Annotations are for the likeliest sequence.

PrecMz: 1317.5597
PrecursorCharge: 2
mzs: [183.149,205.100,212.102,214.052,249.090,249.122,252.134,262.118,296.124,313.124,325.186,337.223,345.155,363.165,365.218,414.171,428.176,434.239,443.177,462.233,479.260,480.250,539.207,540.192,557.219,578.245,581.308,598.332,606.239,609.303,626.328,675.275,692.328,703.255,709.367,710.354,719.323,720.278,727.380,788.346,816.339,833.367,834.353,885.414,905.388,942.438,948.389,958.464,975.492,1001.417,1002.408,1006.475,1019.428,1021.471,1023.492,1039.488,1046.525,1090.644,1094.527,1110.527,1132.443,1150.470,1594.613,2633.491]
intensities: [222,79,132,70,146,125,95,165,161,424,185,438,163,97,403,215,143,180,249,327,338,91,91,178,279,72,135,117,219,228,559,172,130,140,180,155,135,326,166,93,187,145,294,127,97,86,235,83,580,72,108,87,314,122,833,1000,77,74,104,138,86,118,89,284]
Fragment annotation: [(313.124, "y2"), (414.171, "y3"), (675.275, "y5"), (885.414, "y7"), (942.438, "y8"), (1039.488, "y9"), (1110.527, "y10"), (212.102, "b2"), (428.176, "b4"), (557.219, "b5"), (720.278, "b6"), (833.367, "b7"), (948.389, "b8"), (1019.428, "b9"), (1150.470, "b10"), (249.122, "y2-CH4SO"), (975.492, "y9-CH4SO"), (1021.471, "y9-H2O"), (1046.525, "y10-CH4SO"), (296.124, "b3-NH3"), (539.207, "b5-H2O"), (540.192, "b5-NH3"), (703.255, "b6-NH3"), (816.339, "b7-NH3"), (1001.417, "b9-H2O"), (1002.408, "b9-NH3"), (252.134, "int. PGP"), (325.186, "int. PIN"), (345.155, "int. NFT-H2O"), (363.165, "int. NFT"), (365.218, "int. PGPI"), (443.177, "int. PTDE"), (479.260, "int. PGPIN"), (606.239, "int. PTDEY"), (626.328, "int. PGPINF"), (719.323, "int. PTDEYL")]
Matches:
* NPTDEYLDAMMNEAPGPINFTM(ox)F (confident)
Mods: oxidation on M22; Error: -2.9 ppm; Explained intensity: 62%; Bonds covered: 15 of 22; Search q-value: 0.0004; Order not fixed by the main ion series: N1-P2, T3-D4, M11-E13, P17-I18, N19-F20, M22-F23

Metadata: The sample was obtained from Rattus norvegicus. Recorded for this sample: material: bone marrow mesenchymal stem cells (lysate); pull-down: anti-IPO7 antibody; extract: immunoprecipitate. Digested with trypsin. For these measurements the instrument was Q Exactive. Fragment m/z values are singly charged equivalents where a charge could be assigned, and as recorded otherwise.